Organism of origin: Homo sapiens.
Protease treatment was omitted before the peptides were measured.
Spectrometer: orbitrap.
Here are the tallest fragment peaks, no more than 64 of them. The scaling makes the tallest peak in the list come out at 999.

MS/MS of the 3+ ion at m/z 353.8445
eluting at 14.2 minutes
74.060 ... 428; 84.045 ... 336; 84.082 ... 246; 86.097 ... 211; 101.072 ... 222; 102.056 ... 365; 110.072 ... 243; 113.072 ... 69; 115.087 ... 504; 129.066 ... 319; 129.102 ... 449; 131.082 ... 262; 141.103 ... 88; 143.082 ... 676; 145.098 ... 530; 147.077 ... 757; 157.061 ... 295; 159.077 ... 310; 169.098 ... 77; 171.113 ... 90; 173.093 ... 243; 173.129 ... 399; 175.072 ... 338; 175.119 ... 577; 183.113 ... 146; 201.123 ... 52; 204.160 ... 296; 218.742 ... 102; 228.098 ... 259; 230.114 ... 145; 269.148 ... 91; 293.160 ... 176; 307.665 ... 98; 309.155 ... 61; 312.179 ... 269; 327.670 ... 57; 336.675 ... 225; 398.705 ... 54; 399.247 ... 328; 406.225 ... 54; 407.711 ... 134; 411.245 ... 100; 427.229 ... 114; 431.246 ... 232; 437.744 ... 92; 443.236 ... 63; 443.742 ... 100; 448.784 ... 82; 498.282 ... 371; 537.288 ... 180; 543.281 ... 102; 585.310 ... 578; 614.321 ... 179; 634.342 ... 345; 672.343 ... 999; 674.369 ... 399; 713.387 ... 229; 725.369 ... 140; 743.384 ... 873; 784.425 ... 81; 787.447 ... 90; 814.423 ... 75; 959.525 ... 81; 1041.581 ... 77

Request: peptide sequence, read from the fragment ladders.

The precursor at m/z 353.8445, charge 3+, has a neutral mass of 1058.512 Da.

The y series goes from the C-terminus, and its starting value is water plus a proton (19.018):
y1 175.119: +156.101 = R
y2 312.179: +137.060 = H
y3 411.245: +99.066 = V
y4 498.282: +87.037 = S
y5 585.310: +87.028 = S
y6 672.343: +87.033 = S
y7 743.384: +71.041 = A
y8 814.423: +71.039 = A
Interval from the last y ion to the full peptide (MH+): 245.10 = possibly M + N

That gives {245.10}AASSSVHR; these steps do not settle the rest.

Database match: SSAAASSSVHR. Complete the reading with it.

The gap of 245.10 is SSA, calculated 245.101.
Calculated mass 1058.510 Da; observed 1058.512 Da.

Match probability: 99%
Explained peaks: {"Imm-H": 110.072, "int AA-CO": 115.087, "int SA-CO": 131.082, "int AA": 143.082, "a(2)+": 147.077, "b(2)-H2O+": 157.061, "int SA": 159.077, "b(2)+": 175.072, "y(1)+": 175.119, "b(3)-H2O+": 228.098, "int SAA": 230.114, "y(5)++": 293.160, "y(2)+": 312.179, "y(6)-H2O++": 327.670, "y(6)++": 336.675, "y(8)-H2O++": 398.705, "y(8)++": 407.711, "y(3)+": 411.245, "y(9)++": 443.236, "y(4)+": 498.282, "y(5)+": 585.310, "y(6)+": 672.343, "y(7)-H2O+": 725.369, "y(7)+": 743.384, "y(8)+": 814.423}